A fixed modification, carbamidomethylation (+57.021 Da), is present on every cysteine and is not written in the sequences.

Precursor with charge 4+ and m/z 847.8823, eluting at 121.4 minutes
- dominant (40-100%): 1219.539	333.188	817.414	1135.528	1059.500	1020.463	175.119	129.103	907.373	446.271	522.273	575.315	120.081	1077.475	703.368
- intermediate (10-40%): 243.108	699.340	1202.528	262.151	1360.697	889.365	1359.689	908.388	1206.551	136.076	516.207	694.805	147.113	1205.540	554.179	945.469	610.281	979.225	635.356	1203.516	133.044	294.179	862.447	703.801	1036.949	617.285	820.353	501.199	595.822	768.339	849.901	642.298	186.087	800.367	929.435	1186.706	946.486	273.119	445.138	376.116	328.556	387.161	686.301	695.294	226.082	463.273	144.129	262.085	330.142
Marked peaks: y1 = 175.119, y2 = 262.151, y3 = 333.188, y4 = 446.271, y5 = 575.315, y6 = 703.368, y7 = 817.414, y8 = 945.469, y9 = 1059.500, y10 = 1219.539, y10++ = 610.281, b7 = 820.353, b8 = 907.373, b9 = 1020.463, b10 = 1077.475, b11 = 1205.540, b13++ = 703.801, y10-NH3 = 1202.528, b8-H2O = 889.365, b13-H2O++ = 694.805, b13-NH3++ = 695.294, b14-H2O++ = 768.339, int GQ = 186.087, int QN = 243.108, int QNS = 330.142, int GQNS = 387.161, Imm-F = 120.081, Imm-C(cam) = 133.044, b11 iso1 = 1206.551
Plausible peptides:
* KFDEGENSLGQNSFSTTNNVCNQNQEIASR (prob. 99%)
PTMs: only the fixed ones
Molecular formula: C137H214N44O55S
Share of listed intensity explained: 62%
Bond coverage: 16 of 29
Source protein: Membrane-bound glycerophospholipid O-acyltransferase 2 (MBOAT2, Q6ZWT7)
Protein positions: 485-514
Organism: Homo sapiens
Precursor neutral mass: 3387.500 Da

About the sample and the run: Taxonomy: Homo sapiens. Sample conditions: material: cell line; strain: IOSE7675. Protease: trypsin. Fragmentation = HCD.